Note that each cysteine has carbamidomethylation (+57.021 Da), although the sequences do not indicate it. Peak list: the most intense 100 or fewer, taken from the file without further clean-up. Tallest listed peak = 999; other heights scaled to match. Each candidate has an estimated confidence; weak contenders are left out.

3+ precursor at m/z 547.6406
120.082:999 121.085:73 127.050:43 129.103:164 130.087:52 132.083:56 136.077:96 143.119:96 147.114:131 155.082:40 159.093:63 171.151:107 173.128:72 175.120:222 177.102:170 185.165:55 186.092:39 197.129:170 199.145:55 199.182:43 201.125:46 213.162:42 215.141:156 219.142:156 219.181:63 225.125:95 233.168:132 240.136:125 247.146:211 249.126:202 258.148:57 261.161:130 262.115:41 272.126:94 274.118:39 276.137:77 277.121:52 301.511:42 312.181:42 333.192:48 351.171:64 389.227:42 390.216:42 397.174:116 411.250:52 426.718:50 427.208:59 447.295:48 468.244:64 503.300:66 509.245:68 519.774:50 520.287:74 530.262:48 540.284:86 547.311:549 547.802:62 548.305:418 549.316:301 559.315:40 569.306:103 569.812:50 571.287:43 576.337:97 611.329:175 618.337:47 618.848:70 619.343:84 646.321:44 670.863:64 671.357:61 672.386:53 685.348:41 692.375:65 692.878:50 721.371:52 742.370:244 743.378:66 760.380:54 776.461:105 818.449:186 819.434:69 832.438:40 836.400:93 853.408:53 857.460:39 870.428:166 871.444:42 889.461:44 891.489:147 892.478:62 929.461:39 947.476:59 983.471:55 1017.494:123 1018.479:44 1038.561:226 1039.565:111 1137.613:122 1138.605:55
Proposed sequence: GSIFVVFDSIESAK(+14.02)K
Confidence: 0.85
Modified residues: methylation on K14 | Calculated monoisotopic mass: 1639.8821 Da | Explained intensity: 31% | Source protein: Lupus La protein (SSB, P05455) | Residues: 152-166 | Observed mass: 1639.900 Da | Residues whose order the peaks leave open: G1-I3, S9-I10, S12-K14
Labelled peaks:
120.082: imm F
121.085: imm F isotope
127.050: b2-H2O
129.103: y1-H2O
130.087: y1-NH3
147.114: y1
215.141: y4-H2O(2+)
240.136: b3-H2O
258.148: b3
447.295: y4
519.774: y9(2+)
559.315: y5-NH3
569.306: y10(2+)
569.812: y10(2+) isotope
576.337: y5
618.848: y11(2+)
672.386: y6-NH3
692.375: y12(2+)
692.878: y12(2+) isotope
776.461: y7
891.489: y8
1038.561: y9
1039.565: y9 isotope
1137.613: y10

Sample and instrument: The sample originates from Homo sapiens. Recorded for this sample: material: kidney biopsy, formalin-fixed paraffin-embedded; clinical group: focal segmental glomerulosclerosis (children). The digesting enzyme was trypsin. Spectra were recorded on Q Exactive HF using HCD fragmentation.